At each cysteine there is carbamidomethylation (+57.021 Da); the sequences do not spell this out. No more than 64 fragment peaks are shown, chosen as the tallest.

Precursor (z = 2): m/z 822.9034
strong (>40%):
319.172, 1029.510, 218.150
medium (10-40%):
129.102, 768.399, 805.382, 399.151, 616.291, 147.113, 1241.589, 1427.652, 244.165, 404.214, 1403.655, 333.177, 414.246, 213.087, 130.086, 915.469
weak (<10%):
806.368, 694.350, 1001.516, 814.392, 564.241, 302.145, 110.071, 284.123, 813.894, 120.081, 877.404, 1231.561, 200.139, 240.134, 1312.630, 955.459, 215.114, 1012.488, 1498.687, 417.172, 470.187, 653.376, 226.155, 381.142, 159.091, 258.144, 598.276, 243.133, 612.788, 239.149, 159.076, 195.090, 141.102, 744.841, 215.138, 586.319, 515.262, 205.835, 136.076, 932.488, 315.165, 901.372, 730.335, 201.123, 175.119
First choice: GTVRPAADFNPDADAK, probability 99%
PTMs: none | Mass error: +1.2 ppm | Share of listed intensity explained: 64% | Backbone bonds with an ion: 11 of 15 | From protein: Annexin (ANXA6, F6W787) | Protein's organism: Equus caballus
Fragment ions: 120.081 -> immonium F; 129.102 -> y1-H2O; 130.086 -> y1-NH3; 147.113 -> y1; 159.076 -> b2; 200.139 -> y2-H2O; 201.123 -> y2-NH3; 213.087 -> internal PD; 218.150 -> y2; 240.134 -> b3-H2O; 258.144 -> b3; 284.123 -> internal PDA; 315.165 -> y3-H2O; 333.177 -> y3; 399.151 -> internal PDAD; 404.214 -> y4; 414.246 -> b4; 470.187 -> internal PDADA; 515.262 -> b10^2; 612.788 -> b12-NH3^2; 616.291 -> y6; 653.376 -> b7; 730.335 -> y7; 768.399 -> b8; 813.894 -> precursor-H2O^2; 814.392 -> precursor-NH3^2; 877.404 -> y8; 915.469 -> b9; 1001.516 -> a10; 1012.488 -> b10-NH3; 1029.510 -> b10; 1231.561 -> y12; 1241.589 -> b12; 1312.630 -> b13; 1427.652 -> b14; 1498.687 -> b15

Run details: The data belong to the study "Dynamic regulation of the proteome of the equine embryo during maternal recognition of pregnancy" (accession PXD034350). Organism of origin: Equus caballus. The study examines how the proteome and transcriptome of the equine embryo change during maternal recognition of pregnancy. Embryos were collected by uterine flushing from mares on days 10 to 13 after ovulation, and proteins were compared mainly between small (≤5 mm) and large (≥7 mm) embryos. Experimental condition: material: embryo (conceptus). Protein digestion was performed with trypsin. Setup: Q Exactive HF, HCD.